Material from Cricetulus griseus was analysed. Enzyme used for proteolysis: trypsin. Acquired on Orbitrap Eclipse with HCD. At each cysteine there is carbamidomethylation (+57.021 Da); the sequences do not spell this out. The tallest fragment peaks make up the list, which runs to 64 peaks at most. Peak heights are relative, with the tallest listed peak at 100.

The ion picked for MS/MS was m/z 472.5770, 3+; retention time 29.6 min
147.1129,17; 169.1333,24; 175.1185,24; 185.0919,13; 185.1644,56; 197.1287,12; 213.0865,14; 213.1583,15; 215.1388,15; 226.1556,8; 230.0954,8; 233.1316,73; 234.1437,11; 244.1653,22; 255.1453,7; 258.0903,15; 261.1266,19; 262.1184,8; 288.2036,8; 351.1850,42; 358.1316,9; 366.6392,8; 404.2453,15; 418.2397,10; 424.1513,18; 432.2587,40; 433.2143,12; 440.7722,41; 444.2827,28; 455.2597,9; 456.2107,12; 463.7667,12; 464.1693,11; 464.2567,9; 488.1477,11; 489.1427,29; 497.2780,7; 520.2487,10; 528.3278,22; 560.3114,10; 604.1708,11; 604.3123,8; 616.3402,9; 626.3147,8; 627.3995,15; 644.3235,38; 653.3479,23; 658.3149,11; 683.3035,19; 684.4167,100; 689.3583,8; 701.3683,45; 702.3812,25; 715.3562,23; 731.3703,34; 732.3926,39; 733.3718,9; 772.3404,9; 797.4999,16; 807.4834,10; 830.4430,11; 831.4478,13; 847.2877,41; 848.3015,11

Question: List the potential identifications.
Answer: KPTSTEAPCPLSK
P(correct): 99%

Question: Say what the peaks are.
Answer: 147.1129 = y1, 234.1437 = y2, 444.2827 = y4, 604.3123 = y5, 701.3683 = y6, 351.1850 = y6^2, 226.1556 = b2, 644.3235 = b6, 715.3562 = b7, 497.2780 = b5-H2O, 626.3147 = b6-H2O

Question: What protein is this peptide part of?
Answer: Phosphatidylinositol 3,4,5-trisphosphate 5-phosphatase 2 (Inppl1, A0A061IIA1), residues 915 to 927 (shared; other genes: 2).

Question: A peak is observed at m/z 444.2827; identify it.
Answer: m/z 444.2827 = y4; the last 4 residues (PLSK), charge 1+.

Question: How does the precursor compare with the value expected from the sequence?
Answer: The theoretical value, m/z 472.5781, yields a relative error of -2.4 ppm.

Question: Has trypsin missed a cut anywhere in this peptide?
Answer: No site was missed.